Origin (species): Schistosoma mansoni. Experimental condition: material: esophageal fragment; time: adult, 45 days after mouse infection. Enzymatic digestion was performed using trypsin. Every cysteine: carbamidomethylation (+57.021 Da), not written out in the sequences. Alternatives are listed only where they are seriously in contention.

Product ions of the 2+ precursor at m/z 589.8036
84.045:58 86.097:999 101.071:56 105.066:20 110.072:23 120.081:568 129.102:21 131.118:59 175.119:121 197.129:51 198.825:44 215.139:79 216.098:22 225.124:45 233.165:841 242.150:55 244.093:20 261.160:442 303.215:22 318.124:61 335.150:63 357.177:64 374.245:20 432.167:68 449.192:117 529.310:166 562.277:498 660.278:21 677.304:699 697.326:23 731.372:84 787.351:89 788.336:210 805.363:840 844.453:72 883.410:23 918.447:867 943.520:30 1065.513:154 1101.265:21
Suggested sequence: LFIQDLNCR, probability 0.99
Elemental formula: C51H83N15O15S
Calculated monoisotopic mass: 1177.5914 Da
Error: +1.1 ppm
Matched intensity: 91%
Cleavages seen: 8 of 8
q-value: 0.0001
Source protein: Kinesin heavy chain (A0A3Q0KBF8)
Protein positions: 831-839
Measured neutral mass: 1177.593 Da
What each peak is:
175.119	y1 +R
335.150	y2 +C
449.192	y3 +N
562.277	y4 +L
677.304	y5 +D
805.363	y6 +Q
918.447	y7 +I
1065.513	y8 +F
261.160	b2 +LF
374.245	b3 +I
844.453	b7
318.124	y2-NH3
432.167	y3-NH3
660.278	y5-NH3
787.351	y6-H2O
788.336	y6-NH3
233.165	a2
216.098	int QD-CO
242.150	int IQ
244.093	int QD
357.177	int IQD
84.045	Q-NH3 immonium
86.097	L/I immonium
101.071	Q immonium
120.081	F immonium